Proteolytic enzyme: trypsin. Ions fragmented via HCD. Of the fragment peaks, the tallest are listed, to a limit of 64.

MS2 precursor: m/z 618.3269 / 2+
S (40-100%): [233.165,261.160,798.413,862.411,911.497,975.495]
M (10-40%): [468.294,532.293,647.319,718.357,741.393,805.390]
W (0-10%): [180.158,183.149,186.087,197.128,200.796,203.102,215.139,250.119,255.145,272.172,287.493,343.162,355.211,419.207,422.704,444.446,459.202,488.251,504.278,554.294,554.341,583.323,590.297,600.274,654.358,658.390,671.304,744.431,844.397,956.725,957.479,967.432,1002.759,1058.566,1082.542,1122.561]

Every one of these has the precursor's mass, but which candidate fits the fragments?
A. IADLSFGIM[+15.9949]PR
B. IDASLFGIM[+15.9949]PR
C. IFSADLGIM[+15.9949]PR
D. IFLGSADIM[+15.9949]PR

IFLGSADIM[+15.9949]PR, labeled D.

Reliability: firm, 99%
Marked peaks: 233.165 = a2; 255.145 = y2-NH3; 261.160 = b2; 272.172 = y2; 355.211 = y3-CH4SO; 419.207 = y3; 422.704 = y8-H2O(2+); 468.294 = y4-CH4SO; 488.251 = y9(2+); 532.293 = y4; 583.323 = y5-CH4SO; 647.319 = y5; 654.358 = y6-CH4SO; 718.357 = y6; 741.393 = y7-CH4SO; 798.413 = y8-CH4SO; 805.390 = y7; 844.397 = y8-H2O; 862.411 = y8; 911.497 = y9-CH4SO; 957.479 = y9-H2O; 975.495 = y9; 1058.566 = y10-CH4SO; 1122.561 = y10